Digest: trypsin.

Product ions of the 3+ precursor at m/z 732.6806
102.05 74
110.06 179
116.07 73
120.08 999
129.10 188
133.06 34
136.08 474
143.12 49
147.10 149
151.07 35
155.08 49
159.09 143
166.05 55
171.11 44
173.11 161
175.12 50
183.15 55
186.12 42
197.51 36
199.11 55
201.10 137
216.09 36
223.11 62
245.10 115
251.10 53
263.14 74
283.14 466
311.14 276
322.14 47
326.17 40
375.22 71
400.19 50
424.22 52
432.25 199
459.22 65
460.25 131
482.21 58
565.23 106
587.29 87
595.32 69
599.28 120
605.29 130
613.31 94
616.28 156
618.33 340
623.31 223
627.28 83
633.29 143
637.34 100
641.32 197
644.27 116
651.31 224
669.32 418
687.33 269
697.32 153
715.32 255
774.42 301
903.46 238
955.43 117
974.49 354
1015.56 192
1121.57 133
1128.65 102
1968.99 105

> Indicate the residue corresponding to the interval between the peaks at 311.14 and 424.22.
Between the peaks lies a gap of 113.08, matching leucine or isoleucine (L/I), for which the residue mass is 113.08.

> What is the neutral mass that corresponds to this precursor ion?
Take the m/z, subtract 1.00728, multiply what remains by 3, and you get 2195.020 Da.

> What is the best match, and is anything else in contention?
FYISYADNTFAEGVWGIDK
Reliability: firm

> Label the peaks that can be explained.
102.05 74 Imm-E
110.06 179 none
116.07 73 none
120.08 999 Imm-F
129.10 188 y(1)-H2O
133.06 34 none
136.08 474 Imm-Y
143.12 49 internal-GI-CO
147.10 149 none
151.07 35 none
155.08 49 none
159.09 143 Imm-W
166.05 55 none
171.11 44 internal-GI
173.11 161 none
175.12 50 none
183.15 55 none
186.12 42 none
197.51 36 none
199.11 55 none
201.10 137 none
216.09 36 none
223.11 62 internal-SY-CO
245.10 115 none
251.10 53 internal-SY
263.14 74 none
283.14 466 a(2)
311.14 276 b(2)
322.14 47 internal-SYA
326.17 40 none
375.22 71 y(3)
400.19 50 none
424.22 52 b(3)
432.25 199 y(4)
459.22 65 none
460.25 131 none
482.21 58 none
565.23 106 none
587.29 87 none
595.32 69 none
599.28 120 none
605.29 130 none
613.31 94 none
616.28 156 none
618.33 340 y(5)
623.31 223 none
627.28 83 none
633.29 143 none
637.34 100 none
641.32 197 none
644.27 116 none
651.31 224 none
669.32 418 none
687.33 269 none
697.32 153 none
715.32 255 none
774.42 301 y(7)
903.46 238 y(8)
955.43 117 none
974.49 354 y(9)
1015.56 192 none
1121.57 133 y(10)
1128.65 102 none
1968.99 105 none

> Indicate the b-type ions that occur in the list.
b2 and b3.

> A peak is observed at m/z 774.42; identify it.
The peak at m/z 774.42 is the ion y(7), which here means the last 7 residues (GVWGIDK), charge 1+.